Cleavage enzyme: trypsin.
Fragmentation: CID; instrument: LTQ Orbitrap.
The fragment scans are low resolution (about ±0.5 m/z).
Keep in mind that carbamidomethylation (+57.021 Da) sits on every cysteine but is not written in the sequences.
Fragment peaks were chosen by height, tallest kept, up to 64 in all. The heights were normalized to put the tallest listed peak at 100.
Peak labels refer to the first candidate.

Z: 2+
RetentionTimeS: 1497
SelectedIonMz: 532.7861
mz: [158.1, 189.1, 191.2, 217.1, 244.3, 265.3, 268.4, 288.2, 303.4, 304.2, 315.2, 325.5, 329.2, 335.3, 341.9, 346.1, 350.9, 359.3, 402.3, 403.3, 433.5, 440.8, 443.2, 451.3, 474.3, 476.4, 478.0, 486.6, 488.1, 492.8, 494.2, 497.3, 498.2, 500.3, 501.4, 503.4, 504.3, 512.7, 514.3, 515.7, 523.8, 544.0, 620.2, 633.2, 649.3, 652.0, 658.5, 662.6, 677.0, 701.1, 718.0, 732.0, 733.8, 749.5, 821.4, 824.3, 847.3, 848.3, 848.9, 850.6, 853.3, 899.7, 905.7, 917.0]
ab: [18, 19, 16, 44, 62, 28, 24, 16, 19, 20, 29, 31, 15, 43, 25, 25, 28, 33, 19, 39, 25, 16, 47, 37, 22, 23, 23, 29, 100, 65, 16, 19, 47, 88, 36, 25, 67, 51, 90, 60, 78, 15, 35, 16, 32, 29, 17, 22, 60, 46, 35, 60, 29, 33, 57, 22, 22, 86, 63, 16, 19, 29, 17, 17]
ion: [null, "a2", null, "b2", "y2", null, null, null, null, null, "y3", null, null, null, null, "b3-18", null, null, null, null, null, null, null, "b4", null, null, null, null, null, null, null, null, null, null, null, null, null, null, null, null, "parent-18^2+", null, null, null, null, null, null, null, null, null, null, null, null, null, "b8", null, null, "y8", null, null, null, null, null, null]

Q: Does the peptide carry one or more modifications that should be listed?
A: No, none.

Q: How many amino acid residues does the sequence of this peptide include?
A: Number of residues: 10.

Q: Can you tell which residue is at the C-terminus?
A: The residue is lysine (K).

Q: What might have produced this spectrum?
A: TDFSSVIAPK
Reliability: 95%

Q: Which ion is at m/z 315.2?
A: The ion at m/z 315.2 is y3, corresponding to the last 3 residues (APK), charge 1+.

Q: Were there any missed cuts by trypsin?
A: The peptide contains none.

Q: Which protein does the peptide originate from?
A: Flotillin-like protein FloA (floA, A0A136WB71, Anaerotignum neopropionicum), residues 319 to 328.